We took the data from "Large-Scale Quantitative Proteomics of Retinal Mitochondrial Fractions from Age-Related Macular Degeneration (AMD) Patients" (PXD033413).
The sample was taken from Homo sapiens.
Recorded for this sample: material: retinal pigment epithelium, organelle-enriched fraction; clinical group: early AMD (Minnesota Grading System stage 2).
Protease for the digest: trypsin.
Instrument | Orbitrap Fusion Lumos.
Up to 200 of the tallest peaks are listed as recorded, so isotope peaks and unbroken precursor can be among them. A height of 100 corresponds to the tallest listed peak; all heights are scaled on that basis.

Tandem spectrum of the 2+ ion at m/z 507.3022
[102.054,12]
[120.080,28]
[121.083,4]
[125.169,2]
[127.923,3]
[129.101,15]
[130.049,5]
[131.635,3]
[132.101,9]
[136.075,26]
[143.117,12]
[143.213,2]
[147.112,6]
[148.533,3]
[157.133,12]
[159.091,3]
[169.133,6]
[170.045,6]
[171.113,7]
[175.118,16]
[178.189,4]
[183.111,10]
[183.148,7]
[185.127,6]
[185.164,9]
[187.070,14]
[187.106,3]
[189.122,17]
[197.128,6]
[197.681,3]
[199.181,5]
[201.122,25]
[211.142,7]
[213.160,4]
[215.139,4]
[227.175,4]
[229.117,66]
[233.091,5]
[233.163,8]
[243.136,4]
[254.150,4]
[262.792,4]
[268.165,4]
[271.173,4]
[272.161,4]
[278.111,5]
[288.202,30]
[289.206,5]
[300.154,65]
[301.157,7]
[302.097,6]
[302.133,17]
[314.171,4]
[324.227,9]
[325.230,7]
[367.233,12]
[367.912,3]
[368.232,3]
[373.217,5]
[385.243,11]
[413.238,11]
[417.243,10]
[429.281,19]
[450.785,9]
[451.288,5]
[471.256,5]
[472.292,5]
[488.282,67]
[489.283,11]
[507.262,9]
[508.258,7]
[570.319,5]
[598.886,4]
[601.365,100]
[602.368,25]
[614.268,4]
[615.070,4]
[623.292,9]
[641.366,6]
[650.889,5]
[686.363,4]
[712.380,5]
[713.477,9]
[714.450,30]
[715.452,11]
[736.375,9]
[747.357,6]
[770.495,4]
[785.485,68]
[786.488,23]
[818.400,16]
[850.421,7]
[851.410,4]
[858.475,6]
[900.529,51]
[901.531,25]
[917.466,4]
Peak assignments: 175.118 y_1, 288.202 y_2, 417.243 y_3, 488.282 y_4, 601.365 y_5, 714.450 y_6, 785.485 y_7, 229.117 b_2, 300.154 b_3, 413.238 b_4, 271.173 y_2-NH3, 471.256 y_4-NH3, 201.122 a_2, 272.161 a_3, 385.243 a_4, 157.133 int AL-CO, 185.127 int AL, 187.070 int DA, 199.181 int LL-CO, 227.175 int LL, 314.171 int LAE, 102.054 Imm-E, 289.206 y_2 M+1, 301.157 b_3 M+1, 489.283 y_4 M+1, 602.368 y_5 M+1, 715.452 y_6 M+1, 786.488 y_7 M+1
Likeliest peptide: LDALLAELR
Certainty: 99%
Modifications: none
Formula: C45H80N12O14
Calculated monoisotopic mass: 1012.5917 Da
Matched intensity: 54%
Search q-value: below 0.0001
Source protein: Beta-1,3-galactosyltransferase 6 (B3GALT6, Q96L58)
Residues: 163-171
Organism: Homo sapiens
Precursor neutral mass: 1012.590 Da
Residues whose order the peaks leave open: L1-D2